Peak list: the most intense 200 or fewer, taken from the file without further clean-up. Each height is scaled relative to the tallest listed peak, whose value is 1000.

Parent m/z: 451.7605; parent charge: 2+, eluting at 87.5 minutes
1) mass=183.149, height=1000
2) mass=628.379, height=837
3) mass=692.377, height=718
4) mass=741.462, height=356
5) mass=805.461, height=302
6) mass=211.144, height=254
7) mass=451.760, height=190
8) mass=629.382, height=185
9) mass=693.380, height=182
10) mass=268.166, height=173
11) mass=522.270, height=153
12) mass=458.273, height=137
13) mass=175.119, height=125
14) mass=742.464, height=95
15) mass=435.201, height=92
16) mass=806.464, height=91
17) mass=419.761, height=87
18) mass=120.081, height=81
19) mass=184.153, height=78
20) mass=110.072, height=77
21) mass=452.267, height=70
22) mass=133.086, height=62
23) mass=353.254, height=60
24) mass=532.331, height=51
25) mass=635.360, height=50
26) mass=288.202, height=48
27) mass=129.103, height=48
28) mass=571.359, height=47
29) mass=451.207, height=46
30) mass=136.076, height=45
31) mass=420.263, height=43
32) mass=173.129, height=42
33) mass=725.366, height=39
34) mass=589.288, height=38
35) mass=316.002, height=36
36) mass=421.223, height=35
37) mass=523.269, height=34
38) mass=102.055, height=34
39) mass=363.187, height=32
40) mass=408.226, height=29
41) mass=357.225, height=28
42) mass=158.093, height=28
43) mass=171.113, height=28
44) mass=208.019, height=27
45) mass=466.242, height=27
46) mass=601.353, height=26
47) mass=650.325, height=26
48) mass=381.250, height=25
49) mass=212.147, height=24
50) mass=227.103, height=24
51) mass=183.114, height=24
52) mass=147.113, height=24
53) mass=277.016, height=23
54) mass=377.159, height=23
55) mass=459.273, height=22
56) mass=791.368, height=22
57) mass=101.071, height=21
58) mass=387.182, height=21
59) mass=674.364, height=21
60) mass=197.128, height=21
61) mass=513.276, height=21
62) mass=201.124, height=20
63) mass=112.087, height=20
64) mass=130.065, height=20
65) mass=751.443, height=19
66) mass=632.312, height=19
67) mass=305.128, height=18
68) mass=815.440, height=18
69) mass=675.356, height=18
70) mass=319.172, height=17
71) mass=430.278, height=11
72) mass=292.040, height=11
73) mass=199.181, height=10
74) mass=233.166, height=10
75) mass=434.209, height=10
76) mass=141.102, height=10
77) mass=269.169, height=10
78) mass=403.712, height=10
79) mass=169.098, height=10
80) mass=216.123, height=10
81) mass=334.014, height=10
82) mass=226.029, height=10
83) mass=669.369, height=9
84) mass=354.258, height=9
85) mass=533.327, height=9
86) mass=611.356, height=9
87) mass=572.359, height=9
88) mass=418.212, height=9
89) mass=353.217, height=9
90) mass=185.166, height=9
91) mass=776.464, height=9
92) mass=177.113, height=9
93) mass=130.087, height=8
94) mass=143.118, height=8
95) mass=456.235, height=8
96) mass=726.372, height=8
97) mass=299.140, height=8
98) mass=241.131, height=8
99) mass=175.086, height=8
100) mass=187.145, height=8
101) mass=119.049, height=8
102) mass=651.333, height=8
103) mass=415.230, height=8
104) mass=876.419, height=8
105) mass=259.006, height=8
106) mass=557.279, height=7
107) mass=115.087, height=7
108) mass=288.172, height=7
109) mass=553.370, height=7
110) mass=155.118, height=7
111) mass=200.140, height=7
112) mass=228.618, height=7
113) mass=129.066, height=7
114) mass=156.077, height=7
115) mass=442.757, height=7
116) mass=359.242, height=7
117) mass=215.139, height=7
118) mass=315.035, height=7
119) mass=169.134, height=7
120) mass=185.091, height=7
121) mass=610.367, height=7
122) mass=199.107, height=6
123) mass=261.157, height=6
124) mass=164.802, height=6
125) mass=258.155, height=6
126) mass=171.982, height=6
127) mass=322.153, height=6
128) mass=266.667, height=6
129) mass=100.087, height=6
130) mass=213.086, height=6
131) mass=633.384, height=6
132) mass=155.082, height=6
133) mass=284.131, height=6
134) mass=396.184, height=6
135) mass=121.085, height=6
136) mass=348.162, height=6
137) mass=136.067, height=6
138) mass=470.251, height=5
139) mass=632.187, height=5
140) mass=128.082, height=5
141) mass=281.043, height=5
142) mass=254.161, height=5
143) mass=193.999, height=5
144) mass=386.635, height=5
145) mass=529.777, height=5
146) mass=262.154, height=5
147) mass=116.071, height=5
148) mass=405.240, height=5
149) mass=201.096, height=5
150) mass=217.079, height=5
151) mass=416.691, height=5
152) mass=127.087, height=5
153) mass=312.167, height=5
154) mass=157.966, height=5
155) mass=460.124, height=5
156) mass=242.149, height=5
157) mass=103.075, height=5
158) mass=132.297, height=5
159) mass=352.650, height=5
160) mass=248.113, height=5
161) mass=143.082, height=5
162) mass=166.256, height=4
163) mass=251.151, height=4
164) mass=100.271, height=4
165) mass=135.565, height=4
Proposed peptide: PLGLTVM[Oxidation]R (prob. 0.99)
Modifications: oxidation on M7
Bond coverage: 7 of 7
Source protein: Phytanoyl-CoA dioxygenase, peroxisomal (PHYH, O14832)
Protein positions: 95-102
Species: Homo sapiens
Observed mass: 901.506 Da
Order not shown by the fragments: none
Identified fragments: [(112.087, "Imm-R-NH3"), (143.118, "int. LG-CO"), (158.093, "y1-NH3"), (171.113, "int. LG"), (173.129, "int. TV-CO"), (175.119, "y1"), (183.114, "int. TV-H2O"), (183.149, "a2"), (184.153, "a2 isotope"), (187.145, "int. LT-CO"), (197.128, "int. LT-H2O"), (201.124, "int. TV"), (211.144, "b2"), (212.147, "b2 isotope"), (215.139, "int. LT"), (258.155, "y2-CH4SO"), (268.166, "b3"), (269.169, "b3 isotope"), (305.128, "y2-NH3"), (322.153, "y2"), (348.162, "int. TVM[Oxidation]"), (353.254, "a4"), (354.258, "a4 isotope"), (357.225, "y3-CH4SO"), (381.250, "b4"), (419.761, "p-CH4SO++"), (420.263, "p-CH4SO++ isotope"), (421.223, "y3"), (442.757, "p-H2O++"), (451.760, "p++"), (458.273, "y4-CH4SO"), (459.273, "y4-CH4SO isotope"), (522.270, "y4"), (523.269, "y4 isotope"), (571.359, "y5-CH4SO"), (572.359, "y5-CH4SO isotope"), (628.379, "y6-CH4SO"), (629.382, "y6-CH4SO isotope"), (635.360, "y5"), (674.364, "y6-H2O"), (675.356, "y6-NH3"), (692.377, "y6"), (693.380, "y6 isotope"), (741.462, "y7-CH4SO"), (742.464, "y7-CH4SO isotope"), (805.461, "y7"), (806.464, "y7 isotope")]

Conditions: Sample origin: Homo sapiens. Experimental condition: method: Q Exactive, LC-MS/MS. The digestion used trypsin. Fragmentation method: HCD.